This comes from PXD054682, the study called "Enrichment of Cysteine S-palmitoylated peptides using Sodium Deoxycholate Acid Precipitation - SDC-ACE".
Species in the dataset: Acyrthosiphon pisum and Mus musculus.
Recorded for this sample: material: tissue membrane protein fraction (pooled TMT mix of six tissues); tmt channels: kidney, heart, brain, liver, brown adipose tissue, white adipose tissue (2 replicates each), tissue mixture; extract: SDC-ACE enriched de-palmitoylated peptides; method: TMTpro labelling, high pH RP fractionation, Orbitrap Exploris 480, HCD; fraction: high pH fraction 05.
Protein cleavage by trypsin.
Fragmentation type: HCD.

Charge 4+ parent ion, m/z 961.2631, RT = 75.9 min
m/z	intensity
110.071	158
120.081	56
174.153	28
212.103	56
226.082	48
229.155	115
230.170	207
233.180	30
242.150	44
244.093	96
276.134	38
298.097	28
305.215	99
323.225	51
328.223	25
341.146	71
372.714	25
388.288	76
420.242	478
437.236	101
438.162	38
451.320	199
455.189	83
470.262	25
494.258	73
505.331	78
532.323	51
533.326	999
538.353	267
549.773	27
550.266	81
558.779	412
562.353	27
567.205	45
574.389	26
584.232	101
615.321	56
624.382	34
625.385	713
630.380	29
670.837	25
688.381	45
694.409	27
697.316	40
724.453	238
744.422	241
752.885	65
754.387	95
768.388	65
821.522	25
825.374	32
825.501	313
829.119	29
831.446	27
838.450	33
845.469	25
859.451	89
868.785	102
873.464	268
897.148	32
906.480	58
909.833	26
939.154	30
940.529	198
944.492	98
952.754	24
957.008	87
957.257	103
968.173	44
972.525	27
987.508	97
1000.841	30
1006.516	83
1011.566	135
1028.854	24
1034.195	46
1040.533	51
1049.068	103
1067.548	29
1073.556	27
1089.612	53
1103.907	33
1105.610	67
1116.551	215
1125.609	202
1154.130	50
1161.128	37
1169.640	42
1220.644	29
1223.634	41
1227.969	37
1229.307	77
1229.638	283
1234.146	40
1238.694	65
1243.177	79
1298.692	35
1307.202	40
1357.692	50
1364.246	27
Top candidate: (tmtpro)-DIPNENELQFQIK(tmtpro)EC(cam)HLNADTVSSK(tmtpro)
Certainty: 0.99
Formula: C148[13C]21H272N38[15N]6O54S | Theoretical neutral mass: 3841.0138 Da | Mass error: +2.5 ppm | Explained intensity: 75% | Bonds covered: 24 of 24 | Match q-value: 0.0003 | Protein: AP-2 complex subunit beta (Ap2b1, Q9DBG3) | Location: 843-867 | Protein's organism: Mus musculus | Precursor neutral mass: 3841.023 Da | Residues whose order the peaks leave open: none
Fragment ions: 110.07 is imm H, 120.08 is imm F, 212.10 is internal-PN, 226.08 is internal-NE-H2O, 242.15 is internal-LQ, 244.09 is internal-NE, 276.13 is internal-QF, 298.10 is internal-C(cam)H, 305.22 is cleaved tag, 341.15 is internal-PNE, 420.24 is b1, 451.32 is y1, 455.19 is internal-PNEN, 505.33 is a2, 533.33 is b2, 538.35 is y2, 562.35 is internal-K(tmtpro)E, 584.23 is internal-PNENE, 625.39 is y3, 630.38 is b3, 688.38 is y10^2+, 697.32 is internal-PNENEL, 724.45 is y4, 744.42 is b4, 768.39 is y11^2+, 821.52 is internal-FQIK(tmtpro), 825.50 is y5, 829.12 is y16^3+, 845.47 is a5, 868.79 is b16^3+, 873.46 is b5, 906.48 is b17^3+, 940.53 is y6, 944.49 is b18^3+, 957.01 is prec-NH3^4+, 957.26 is prec-NH3^4+ M+1, 968.17 is b19^3+, 987.51 is b6, 1006.52 is b20^3+, 1011.57 is y7, 1049.07 is y13^2+, 1089.61 is b13^2+, 1103.91 is y23^3+, 1105.61 is y14^2+, 1116.55 is b7, 1125.61 is y8, 1154.13 is b14^2+, 1161.13 is y15-NH3^2+, 1169.64 is y15^2+, 1229.64 is b8, 1234.15 is b15^2+, 1238.69 is y9, 1243.18 is y16^2+, 1298.69 is y17-NH3^2+, 1307.20 is y17^2+, 1357.69 is b9